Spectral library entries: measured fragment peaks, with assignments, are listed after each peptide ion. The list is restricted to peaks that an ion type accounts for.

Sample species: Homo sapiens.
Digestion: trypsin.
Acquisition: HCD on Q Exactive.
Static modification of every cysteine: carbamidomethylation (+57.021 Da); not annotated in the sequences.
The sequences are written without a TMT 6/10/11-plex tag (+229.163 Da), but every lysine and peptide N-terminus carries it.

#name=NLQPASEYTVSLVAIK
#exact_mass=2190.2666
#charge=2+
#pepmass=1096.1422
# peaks
• 136.076 (5.0) "immonium Y"
• 230.170 (42.7) "tag ion"
• 256.129 (2.5) "int(PAS)"
• 316.218 (8.2) "a1"
• 344.213 (46.8) "b1"
• 376.276 (43.4) "y1"
• 385.171 (5.3) "int(PASE)"
• 429.302 (22.7) "a2"
• 457.297 (47.5) "b2"
• 489.360 (23.1) "y2"
• 548.235 (4.2) "int(PASEY)"
• 557.361 (23.8) "a3"
• 560.397 (37.7) "y3"
• 568.331 (3.6) "b3-NH3"
• 585.356 (100.0) "b3"
• 649.280 (4.0) "int(PASEYT)"
• 659.465 (17.1) "y4"
• 682.408 (2.9) "b4"
• 725.452 (3.1) "a5"
• 753.445 (11.3) "b5"
• 772.548 (8.1) "y5"
• 840.478 (7.6) "b6"
• 859.584 (19.1) "y6"
• 941.523 (2.3) "a7"
• 951.506 (2.2) "b7-H2O"
• 958.651 (6.4) "y7"
• 969.520 (14.3) "b7"
• 1059.699 (6.2) "y8"
• 1087.139 (2.2) "precursor-H2O²⁺"
• 1087.631 (5.8) "precursor-NH3²⁺"
• 1132.584 (7.5) "b8"
• 1215.625 (3.5) "b9-H2O"
• 1222.763 (5.2) "y9"
• 1233.632 (6.8) "b9"
• 1314.689 (2.4) "b10-H2O"
• 1315.684 (2.4) "b10-NH3"
• 1332.699 (5.0) "b10"
• 1401.726 (3.5) "b11-H2O"
• 1419.734 (5.0) "b11"
• 1438.834 (4.0) "y11"
• 1514.803 (3.2) "b12-H2O"
• 1532.819 (2.4) "b12"
• 1606.927 (17.2) "y13"
• 1631.890 (3.8) "b13"
• 1702.924 (3.7) "b14"
Confidence: 99%

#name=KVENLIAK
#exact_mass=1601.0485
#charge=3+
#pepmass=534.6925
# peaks
• 230.171 (100.0) "tag ion"
• 294.219 (7.2) "b1²⁺"
• 343.752 (3.4) "b2²⁺"
• 376.278 (44.1) "y1"
• 408.275 (18.2) "b3²⁺"
• 447.314 (32.6) "y2"
• 465.297 (37.7) "b4²⁺"
• 521.839 (23.8) "b5²⁺"
• 529.018 (8.2) "precursor-NH3³⁺"
• 560.399 (17.8) "y3"
• 587.429 (7.4) "b1"
• 673.476 (7.1) "y4"
• 787.520 (7.3) "y5"
• 929.587 (6.0) "b4"
• 1015.645 (9.2) "y7"
• 1042.661 (3.2) "b5"
Confidence: 99%

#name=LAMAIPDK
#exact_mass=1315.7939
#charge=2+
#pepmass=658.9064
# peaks
• 230.170 (100.0) "tag ion"
• 274.122 (2.7) "int(AMA)"
• 315.259 (17.6) "a1"
• 343.254 (29.9) "b1"
• 376.276 (57.8) "y1"
• 386.298 (4.2) "a2"
• 414.291 (20.2) "b2"
• 491.305 (3.1) "y2"
• 545.331 (25.8) "b3"
• 588.356 (61.8) "y3"
• 616.369 (46.7) "b4"
• 701.447 (12.8) "y4"
• 729.453 (22.8) "b5"
• 772.475 (5.5) "y5"
• 903.521 (3.7) "y6"
• 941.531 (4.2) "b7"
Confidence: 99%

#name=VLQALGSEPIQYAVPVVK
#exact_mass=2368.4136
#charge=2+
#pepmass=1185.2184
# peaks
• 183.150 (2.3) "int(PI-CO)"
• 211.146 (2.4) "int(PI)"
• 230.171 (53.6) "tag ion"
• 301.244 (8.6) "a1"
• 329.240 (19.7) "b1"
• 339.203 (13.1) "int(PIQ)"
• 363.169 (2.4) "int(QYA)"
• 376.277 (36.9) "y1"
• 442.326 (16.0) "b2"
• 475.347 (17.5) "y2"
• 502.267 (4.0) "int(PIQY)"
• 570.381 (26.4) "b3"
• 573.304 (2.4) "int(PIQYA)"
• 613.426 (5.4) "a4"
• 641.422 (24.5) "b4"
• 671.467 (100.0) "y4"
• 726.508 (2.6) "a5"
• 754.504 (18.9) "b5"
• 770.538 (10.7) "y5"
• 811.527 (13.5) "b6"
• 841.569 (6.3) "y6"
• 898.557 (11.7) "b7"
• 1004.636 (4.9) "y7"
• 1009.579 (5.3) "b8-H2O"
• 1027.603 (32.2) "b8"
• 1124.642 (2.8) "b9"
• 1132.680 (2.3) "y8"
• 1237.723 (7.2) "b10"
• 1342.808 (5.4) "y10"
• 1365.771 (5.5) "b11"
• 1599.862 (6.5) "b13"
Confidence: 99%